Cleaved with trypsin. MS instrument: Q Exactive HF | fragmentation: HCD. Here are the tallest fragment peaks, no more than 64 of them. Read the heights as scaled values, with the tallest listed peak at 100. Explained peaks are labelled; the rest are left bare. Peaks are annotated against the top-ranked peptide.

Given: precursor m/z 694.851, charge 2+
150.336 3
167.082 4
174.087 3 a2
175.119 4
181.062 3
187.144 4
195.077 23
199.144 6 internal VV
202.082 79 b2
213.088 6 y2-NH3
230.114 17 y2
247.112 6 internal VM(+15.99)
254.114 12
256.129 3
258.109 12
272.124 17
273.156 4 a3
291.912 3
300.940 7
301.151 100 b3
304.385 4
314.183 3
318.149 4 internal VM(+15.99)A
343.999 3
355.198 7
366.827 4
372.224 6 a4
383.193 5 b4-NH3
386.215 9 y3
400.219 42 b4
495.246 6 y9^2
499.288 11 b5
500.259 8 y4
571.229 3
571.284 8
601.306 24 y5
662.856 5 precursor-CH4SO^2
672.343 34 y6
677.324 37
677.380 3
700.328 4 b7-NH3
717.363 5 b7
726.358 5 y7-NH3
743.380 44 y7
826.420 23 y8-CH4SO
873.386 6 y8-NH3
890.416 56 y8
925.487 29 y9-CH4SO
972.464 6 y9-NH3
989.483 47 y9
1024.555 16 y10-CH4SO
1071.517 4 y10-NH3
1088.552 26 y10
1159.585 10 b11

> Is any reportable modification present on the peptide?
Yes, the peptide has oxidation on M6.

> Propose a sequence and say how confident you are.
SNVVVM(+15.99)AATNRPN, probability 0.99